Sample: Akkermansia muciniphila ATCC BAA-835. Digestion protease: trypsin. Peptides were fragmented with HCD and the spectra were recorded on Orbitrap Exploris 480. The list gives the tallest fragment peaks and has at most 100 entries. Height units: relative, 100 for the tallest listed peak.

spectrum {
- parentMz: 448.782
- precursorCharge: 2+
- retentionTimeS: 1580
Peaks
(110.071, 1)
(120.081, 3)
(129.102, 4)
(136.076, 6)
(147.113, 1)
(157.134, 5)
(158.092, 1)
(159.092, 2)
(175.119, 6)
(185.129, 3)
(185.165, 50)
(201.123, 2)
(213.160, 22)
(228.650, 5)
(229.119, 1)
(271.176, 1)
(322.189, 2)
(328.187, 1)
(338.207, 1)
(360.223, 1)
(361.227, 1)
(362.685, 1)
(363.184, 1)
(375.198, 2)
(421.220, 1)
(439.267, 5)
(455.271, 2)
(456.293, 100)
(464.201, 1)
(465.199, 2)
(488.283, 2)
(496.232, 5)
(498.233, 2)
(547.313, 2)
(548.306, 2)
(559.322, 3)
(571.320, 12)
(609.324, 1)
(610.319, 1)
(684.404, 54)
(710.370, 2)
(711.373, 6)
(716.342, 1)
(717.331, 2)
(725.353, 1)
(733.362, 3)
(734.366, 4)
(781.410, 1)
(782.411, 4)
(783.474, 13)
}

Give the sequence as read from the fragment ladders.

For the precursor at m/z 448.782 in charge state 2+, the neutral mass is 895.549 Da.

y series, read from the C-terminus, beginning at water plus a proton (19.018):
y1 175.119: +156.101 = R
y? 456.293: +281.174 = a gap, not read here
y? 571.320: +115.027 = D
y? 684.404: +113.084 = L/I
y? 783.474: +99.070 = V
The whole peptide (MH+) lies 113.08 above the last y ion, matching L/I

Combined: LVLD[281.174]R. These steps give only the mass of each gap. I and L are not distinguished.

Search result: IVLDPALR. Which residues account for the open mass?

281.174: PAL, 281.174 by calculation
The peptide's calculated mass is 895.549 Da.

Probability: 0.99
Peak annotations:
- 175.119: y1
- 456.293: y4
- 228.650: y4(2+)
- 571.320: y5
- 684.404: y6
- 783.474: y7
- 213.160: b2
- 158.092: y1-NH3
- 271.176: y2-NH3
- 439.267: y4-NH3
- 185.165: a2
- 157.134: internal-AL-CO
- 185.129: internal-AL
- 201.123: internal-LD-CO
- 229.119: internal-LD
- 328.187: internal-VLD